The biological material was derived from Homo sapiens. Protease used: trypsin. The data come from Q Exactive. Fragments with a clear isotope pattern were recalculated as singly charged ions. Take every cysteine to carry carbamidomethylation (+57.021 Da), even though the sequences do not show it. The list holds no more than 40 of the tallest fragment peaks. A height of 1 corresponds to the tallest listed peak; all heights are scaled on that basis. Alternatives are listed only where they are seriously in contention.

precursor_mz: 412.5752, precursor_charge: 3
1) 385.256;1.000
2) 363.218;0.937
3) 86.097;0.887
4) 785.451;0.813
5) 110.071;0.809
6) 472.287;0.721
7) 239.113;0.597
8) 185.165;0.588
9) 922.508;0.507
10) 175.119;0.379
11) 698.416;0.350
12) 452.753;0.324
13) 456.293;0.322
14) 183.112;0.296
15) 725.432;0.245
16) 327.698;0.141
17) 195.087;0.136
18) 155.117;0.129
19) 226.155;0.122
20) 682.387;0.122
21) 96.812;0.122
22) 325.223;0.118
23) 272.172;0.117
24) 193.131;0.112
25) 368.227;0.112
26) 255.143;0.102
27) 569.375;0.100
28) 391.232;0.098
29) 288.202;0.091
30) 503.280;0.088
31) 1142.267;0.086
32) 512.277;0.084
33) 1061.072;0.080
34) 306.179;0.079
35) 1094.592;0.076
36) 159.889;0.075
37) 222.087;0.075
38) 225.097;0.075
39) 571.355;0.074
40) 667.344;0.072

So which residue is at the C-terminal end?
It is arginine (R).

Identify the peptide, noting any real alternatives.
1. VLTHSELAPLR (confidence 99%)

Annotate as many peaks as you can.
86.097: imm L/I; 110.071: imm H; 175.119: y(1)+; 185.165: a(2)+; 193.131: y(3)++; 225.097: internal-HS; 239.113: internal-TH; 288.202: y(2)+; 368.227: y(3)-NH3+; 385.256: y(3)+; 452.753: y(8)-H2O++; 456.293: y(4)+; 503.280: y(9)-H2O++; 512.277: y(9)++; 569.375: y(5)+; 667.344: b(6)+; 698.416: y(6)+; 785.451: y(7)+; 922.508: y(8)+

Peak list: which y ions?
y1, y2, y3, y4, y5, y6, y7, y8 and y9.

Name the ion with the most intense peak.
The ion y(3)+ gives the peak at m/z 385.256; it corresponds to the last 3 residues (PLR), charge 1+.